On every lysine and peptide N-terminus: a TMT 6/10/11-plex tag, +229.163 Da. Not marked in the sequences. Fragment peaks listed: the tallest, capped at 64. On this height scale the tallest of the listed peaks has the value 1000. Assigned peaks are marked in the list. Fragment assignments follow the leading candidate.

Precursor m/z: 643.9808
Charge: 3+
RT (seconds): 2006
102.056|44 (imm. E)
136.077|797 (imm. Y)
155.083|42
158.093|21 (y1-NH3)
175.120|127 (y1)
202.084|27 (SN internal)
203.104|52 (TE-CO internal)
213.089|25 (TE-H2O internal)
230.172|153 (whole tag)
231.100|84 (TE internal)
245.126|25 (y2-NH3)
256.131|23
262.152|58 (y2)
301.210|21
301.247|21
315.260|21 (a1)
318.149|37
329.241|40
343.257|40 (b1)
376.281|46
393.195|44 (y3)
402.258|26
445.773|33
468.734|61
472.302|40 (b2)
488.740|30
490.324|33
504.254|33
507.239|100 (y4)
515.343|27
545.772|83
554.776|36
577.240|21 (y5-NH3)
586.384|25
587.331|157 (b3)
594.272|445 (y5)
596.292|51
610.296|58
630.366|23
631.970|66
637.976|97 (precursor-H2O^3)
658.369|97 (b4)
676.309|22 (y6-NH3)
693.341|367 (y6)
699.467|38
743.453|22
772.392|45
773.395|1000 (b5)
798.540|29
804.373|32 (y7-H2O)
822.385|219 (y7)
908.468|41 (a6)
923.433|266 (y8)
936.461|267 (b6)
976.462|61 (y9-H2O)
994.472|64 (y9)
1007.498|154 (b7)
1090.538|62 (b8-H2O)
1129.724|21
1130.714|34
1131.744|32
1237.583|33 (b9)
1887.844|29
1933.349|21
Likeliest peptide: IEDADYATEVSNMSR
Confidence: near certain
Competing matches: n/a
Modifications: only the fixed ones
Calculated monoisotopic mass: 1928.8989 Da
Precursor mass error: +11.2 ppm
Bonds covered: 14 of 14
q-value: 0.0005
Precursor neutral mass: 1928.921 Da
Stretches of unproven order: none
Probably mixed in: ATLALVNK [z=2] - y1 = 376.281, b2 = 402.258, y2 = 490.324, b3 = 515.343, b4 = 586.384, b5 = 699.467, b6 = 798.540

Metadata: Digestion of the proteins employed trypsin. Fragmentation | HCD.